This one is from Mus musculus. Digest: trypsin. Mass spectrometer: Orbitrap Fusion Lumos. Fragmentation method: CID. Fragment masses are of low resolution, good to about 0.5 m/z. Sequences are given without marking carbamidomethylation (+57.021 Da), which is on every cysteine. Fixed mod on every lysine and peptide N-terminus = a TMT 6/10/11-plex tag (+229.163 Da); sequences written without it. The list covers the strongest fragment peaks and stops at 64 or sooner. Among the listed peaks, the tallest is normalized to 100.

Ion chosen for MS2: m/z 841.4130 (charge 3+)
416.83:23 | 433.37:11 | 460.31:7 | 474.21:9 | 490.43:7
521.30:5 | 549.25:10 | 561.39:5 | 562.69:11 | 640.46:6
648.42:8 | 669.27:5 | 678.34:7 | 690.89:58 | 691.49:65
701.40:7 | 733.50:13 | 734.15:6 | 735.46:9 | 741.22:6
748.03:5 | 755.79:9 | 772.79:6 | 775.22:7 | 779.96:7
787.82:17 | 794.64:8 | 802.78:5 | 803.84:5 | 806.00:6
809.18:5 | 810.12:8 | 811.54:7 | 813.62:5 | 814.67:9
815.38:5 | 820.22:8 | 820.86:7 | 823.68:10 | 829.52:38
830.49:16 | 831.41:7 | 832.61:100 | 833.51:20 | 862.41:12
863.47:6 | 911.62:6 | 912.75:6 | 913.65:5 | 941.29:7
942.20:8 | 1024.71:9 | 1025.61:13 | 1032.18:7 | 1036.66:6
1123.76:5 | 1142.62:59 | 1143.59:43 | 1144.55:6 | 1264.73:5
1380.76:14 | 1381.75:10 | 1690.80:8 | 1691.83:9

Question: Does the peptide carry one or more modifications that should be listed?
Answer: No, none.

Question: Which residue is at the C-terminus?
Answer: Lysine, K.

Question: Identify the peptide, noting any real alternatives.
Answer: ETPGSQPSEPCSGFPSSQGK
Conf.: confident, 99%
Alternative assignments: none found

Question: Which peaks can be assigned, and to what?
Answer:
433.37 y2 +GK
561.39 y3 +Q
648.42 y4 +S
735.46 y5 +S
832.61 y6 +P
416.83 y6++
490.43 y7++ +F
1036.66 y8 +G
1123.76 y9 +S
562.69 y9++
1380.76 y11 +PC
690.89 y11++
755.79 y12++ +E
911.62 y15++ +QPS
1032.18 y18++ +PGS
460.31 b2 +ET
701.40 b5 +PGS
829.52 b6 +Q
1142.62 b9 +PSE
1690.80 b14
811.54 b6-H2O
830.49 b6 13C
833.51 y6 13C
1143.59 b9 13C
1381.75 y11 13C
1691.83 b14 13C

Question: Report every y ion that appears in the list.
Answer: y2, y3, y4, y5, y6, y7, y8, y9, y11, y12, y15 and y18.